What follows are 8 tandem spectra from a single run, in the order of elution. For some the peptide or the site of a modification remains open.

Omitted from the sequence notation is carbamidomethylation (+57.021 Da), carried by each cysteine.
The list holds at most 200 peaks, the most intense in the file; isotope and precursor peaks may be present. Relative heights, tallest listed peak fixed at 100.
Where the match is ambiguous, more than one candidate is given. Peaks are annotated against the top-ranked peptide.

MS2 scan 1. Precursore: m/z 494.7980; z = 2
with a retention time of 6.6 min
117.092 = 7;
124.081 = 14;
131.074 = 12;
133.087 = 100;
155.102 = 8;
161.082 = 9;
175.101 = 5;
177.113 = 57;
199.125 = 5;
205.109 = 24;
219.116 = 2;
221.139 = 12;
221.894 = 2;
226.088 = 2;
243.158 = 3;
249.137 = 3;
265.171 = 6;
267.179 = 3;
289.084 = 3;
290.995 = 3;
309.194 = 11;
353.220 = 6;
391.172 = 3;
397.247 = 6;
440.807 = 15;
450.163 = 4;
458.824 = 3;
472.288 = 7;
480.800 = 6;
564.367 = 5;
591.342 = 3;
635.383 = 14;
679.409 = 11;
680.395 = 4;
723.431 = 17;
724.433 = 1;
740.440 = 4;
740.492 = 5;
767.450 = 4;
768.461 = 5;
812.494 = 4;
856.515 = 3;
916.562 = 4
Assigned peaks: -
Candidates, best first: none found

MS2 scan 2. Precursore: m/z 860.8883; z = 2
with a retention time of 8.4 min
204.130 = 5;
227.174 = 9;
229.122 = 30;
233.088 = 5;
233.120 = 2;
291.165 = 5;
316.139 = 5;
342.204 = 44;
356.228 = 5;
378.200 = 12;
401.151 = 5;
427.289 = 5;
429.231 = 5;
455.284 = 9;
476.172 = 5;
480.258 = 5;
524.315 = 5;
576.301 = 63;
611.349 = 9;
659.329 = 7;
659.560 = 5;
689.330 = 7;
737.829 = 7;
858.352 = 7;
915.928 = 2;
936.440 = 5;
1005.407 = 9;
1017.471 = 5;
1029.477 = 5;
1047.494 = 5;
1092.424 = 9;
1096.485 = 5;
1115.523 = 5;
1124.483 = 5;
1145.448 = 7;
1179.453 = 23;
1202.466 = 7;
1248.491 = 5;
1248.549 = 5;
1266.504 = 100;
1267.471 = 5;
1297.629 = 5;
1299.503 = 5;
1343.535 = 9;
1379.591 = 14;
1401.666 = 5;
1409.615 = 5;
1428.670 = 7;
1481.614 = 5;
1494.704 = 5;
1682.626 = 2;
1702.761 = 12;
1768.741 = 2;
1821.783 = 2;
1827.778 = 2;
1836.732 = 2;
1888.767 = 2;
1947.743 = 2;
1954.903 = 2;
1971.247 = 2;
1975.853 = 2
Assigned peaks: {"1266.504": "y12", "576.301": "y6", "342.204": "b3", "229.122": "b2", "1179.453": "y11", "1379.591": "y13", "378.200": "y4", "1092.424": "y10", "1005.407": "y9", "227.174": "int(LL)", "455.284": "b4", "611.349": "b6-H2O", "659.329": "y7-H3PO4", "737.829": "y14-H2O^2", "858.352": "y8", "1428.670": "y14-CH4SO", "291.165": "y3", "524.315": "b5-H2O", "1047.494": "b10-H3PO4", "1248.491": "y12-H2O"}
Candidates, best first: {"VELLSSSM[+15.9949]TT[+79.9663]PTSSGK": "90%", "VELLSSSM[+15.9949]T[+79.9663]TPTSSGK": "5%"}

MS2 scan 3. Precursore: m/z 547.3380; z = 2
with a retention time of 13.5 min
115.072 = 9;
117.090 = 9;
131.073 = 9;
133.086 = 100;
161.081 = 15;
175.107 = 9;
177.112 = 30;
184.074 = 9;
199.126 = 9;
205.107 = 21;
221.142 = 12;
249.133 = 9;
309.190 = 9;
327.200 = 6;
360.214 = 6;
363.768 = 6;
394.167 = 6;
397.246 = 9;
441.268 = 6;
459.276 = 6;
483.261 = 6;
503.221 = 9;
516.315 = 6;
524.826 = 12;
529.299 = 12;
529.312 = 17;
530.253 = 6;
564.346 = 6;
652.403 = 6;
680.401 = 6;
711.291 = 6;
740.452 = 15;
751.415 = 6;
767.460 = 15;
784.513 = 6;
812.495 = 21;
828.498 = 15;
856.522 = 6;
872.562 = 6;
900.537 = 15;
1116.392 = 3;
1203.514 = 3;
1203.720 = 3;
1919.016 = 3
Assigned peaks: -
Candidates, best first: no confident match

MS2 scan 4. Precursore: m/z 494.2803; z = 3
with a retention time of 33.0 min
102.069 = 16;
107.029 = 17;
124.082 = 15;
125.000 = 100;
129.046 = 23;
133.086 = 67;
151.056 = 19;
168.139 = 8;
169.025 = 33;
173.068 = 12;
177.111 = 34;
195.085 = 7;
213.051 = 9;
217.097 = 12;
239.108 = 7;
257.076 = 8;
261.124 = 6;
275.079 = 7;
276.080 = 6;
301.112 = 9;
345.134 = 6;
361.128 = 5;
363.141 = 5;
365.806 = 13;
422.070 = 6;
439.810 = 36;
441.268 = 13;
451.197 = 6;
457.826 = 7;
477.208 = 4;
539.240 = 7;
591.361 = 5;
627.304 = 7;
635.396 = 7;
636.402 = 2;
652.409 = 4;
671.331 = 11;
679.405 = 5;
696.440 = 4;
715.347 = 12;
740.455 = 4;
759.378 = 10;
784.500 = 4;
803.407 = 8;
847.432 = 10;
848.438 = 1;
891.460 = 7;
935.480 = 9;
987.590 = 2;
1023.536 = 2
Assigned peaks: -
Candidates, best first: none found

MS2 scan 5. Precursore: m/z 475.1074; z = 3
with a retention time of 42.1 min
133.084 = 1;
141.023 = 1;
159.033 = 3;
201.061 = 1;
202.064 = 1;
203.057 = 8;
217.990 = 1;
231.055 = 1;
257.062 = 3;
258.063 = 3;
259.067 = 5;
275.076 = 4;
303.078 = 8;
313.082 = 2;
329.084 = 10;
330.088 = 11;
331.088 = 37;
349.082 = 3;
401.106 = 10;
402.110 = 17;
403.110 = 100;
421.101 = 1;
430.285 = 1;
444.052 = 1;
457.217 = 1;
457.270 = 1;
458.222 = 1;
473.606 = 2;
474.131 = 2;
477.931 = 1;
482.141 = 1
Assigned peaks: -
Candidates, best first: no reliable match

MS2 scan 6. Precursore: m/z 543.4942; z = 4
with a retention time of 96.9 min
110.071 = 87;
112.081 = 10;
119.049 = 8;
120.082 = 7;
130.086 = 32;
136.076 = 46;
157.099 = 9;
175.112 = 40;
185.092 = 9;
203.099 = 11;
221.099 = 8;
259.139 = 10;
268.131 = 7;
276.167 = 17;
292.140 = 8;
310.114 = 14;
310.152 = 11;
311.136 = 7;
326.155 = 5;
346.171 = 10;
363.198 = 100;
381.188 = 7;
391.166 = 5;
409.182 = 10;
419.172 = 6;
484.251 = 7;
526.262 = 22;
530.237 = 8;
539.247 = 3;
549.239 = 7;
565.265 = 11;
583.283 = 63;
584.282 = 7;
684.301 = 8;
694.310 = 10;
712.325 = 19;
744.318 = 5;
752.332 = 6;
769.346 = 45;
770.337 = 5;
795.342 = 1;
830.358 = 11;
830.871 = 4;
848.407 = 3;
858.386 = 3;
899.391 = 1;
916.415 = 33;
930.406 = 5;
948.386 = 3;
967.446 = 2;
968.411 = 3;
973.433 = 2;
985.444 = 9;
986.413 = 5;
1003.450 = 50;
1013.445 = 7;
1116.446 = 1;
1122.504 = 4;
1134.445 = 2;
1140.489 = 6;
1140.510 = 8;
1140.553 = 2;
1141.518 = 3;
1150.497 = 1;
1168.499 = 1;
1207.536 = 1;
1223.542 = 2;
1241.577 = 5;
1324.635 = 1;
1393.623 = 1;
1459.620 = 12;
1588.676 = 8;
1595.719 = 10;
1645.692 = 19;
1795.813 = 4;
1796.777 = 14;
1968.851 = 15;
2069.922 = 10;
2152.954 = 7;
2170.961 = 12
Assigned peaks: {"363.198": "y3", "110.071": "H immonium", "583.283": "y5", "1003.450": "y9", "136.076": "Y immonium", "769.346": "y7", "916.415": "y8", "526.262": "y4", "1645.692": "b16", "712.325": "y6", "276.167": "y2", "1968.851": "y18", "1796.777": "y16", "310.114": "int(HGD)", "1459.620": "b14", "830.358": "y15^2", "310.152": "int(TAH)", "203.099": "b2", "565.265": "y5-H2O", "409.182": "int(HGDV)", "694.310": "y6-H2O", "259.139": "y2-NH3", "1595.719": "y15-CH4SO", "2069.922": "y19", "346.171": "y3-NH3", "985.444": "y9-H2O", "185.092": "b2-H2O", "1140.510": "y10", "292.140": "y5^2", "530.237": "b15^3", "1588.676": "b15", "684.301": "b7", "120.082": "F immonium", "584.282": "y5 iso1", "1013.445": "b10-H2O", "549.239": "b16^3", "752.332": "y7-NH3", "744.318": "y13^2", "930.406": "b9", "986.413": "y9-NH3", "1241.577": "y11", "1122.504": "y10-H2O", "948.386": "b18^2", "1141.518": "y10 iso1", "967.446": "b10-CH4SO", "1223.542": "y11-H2O", "1168.499": "b11", "1150.497": "b11-H2O", "899.391": "y8-NH3"}
Candidates, best first: {"TTTAHGDVM[+15.9949]THSFGEGYSTR": "99%"}

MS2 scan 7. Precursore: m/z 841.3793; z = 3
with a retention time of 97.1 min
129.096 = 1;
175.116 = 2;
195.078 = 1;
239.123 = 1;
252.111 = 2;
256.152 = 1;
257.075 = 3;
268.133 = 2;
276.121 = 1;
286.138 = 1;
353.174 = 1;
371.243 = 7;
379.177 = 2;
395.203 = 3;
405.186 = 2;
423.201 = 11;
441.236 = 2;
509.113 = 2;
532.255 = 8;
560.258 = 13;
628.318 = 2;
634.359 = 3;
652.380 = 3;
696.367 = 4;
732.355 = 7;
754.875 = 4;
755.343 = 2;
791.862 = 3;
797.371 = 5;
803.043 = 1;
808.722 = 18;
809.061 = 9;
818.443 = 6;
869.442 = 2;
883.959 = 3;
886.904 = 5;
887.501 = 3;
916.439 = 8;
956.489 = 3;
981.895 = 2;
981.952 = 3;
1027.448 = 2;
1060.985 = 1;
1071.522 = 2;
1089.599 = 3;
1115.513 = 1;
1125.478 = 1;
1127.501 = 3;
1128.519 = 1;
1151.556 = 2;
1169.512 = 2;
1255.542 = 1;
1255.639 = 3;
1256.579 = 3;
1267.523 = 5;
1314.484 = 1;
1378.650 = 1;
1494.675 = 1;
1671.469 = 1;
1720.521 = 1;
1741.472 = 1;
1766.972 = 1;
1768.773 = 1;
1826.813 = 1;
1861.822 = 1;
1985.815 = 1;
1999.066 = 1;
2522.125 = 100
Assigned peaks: {"2522.125": "precursor", "808.722": "precursor-H3PO4^3", "560.258": "b5", "423.201": "b4", "809.061": "precursor-H3PO4^3 iso1", "916.439": "y8", "371.243": "y3", "818.443": "y8-H3PO4", "1267.523": "y11", "797.371": "b8-H2O", "886.904": "b18-H3PO4^2", "754.875": "b16-H3PO4^2", "634.359": "y6-H2O", "1255.639": "b13", "395.203": "a4", "652.380": "y6", "981.952": "y19^2", "1127.501": "b12", "628.318": "b13^2", "268.133": "b3-H2O", "755.343": "y14^2", "1027.448": "b21-H3PO4^2", "1169.512": "y22^2", "175.116": "y1", "405.186": "b4-H2O", "286.138": "b3"}
Candidates, best first: {"[+42.0106]-AATHHPASPTGGKPSS[+79.9663]PS[+79.9663]PPSPVR": "45%", "[+42.0106]-AATHHPASPTGGKPSS[+79.9663]PSPPS[+79.9663]PVR": "35%", "[+42.0106]-AATHHPASPTGGKPS[+79.9663]SPS[+79.9663]PPSPVR": "5%", "[+42.0106]-AATHHPASPTGGKPS[+79.9663]SPSPPS[+79.9663]PVR": "5%"}

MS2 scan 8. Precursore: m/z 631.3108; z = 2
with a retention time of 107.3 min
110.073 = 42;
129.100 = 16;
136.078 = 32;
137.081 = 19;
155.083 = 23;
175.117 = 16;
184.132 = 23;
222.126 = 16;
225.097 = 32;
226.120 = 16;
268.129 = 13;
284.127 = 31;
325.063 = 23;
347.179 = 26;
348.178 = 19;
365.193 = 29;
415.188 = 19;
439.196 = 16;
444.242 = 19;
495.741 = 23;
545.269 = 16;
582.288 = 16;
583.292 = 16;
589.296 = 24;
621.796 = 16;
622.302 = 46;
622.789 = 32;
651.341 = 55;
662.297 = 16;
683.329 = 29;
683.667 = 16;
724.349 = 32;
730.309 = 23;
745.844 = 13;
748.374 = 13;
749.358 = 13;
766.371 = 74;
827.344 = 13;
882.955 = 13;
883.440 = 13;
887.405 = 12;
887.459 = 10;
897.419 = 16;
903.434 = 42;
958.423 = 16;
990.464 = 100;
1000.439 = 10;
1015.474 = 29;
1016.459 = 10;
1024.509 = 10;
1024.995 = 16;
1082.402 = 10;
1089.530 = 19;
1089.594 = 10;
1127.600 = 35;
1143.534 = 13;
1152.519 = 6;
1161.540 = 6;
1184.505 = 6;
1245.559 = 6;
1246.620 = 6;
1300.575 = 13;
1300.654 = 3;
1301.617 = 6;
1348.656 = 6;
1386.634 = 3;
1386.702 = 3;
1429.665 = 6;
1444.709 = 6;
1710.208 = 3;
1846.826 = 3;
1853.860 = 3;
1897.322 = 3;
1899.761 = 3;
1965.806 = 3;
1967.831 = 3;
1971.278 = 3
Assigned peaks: {"990.464": "y8", "766.371": "y6", "651.341": "y5", "622.302": "precursor-H2O^2", "903.434": "y7", "110.073": "H immonium", "622.789": "precursor-NH3^2", "155.083": "b2-H2O", "495.741": "y8^2", "1089.530": "y9", "175.117": "y1", "545.269": "y9^2", "748.374": "y6-H2O", "749.358": "y6-NH3", "827.344": "b8"}
Candidates, best first: {"ATVSHDSELFR": "95%"}

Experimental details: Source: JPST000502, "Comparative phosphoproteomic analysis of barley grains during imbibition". Enzyme: trypsin. For these measurements the instrument was TripleTOF 5600.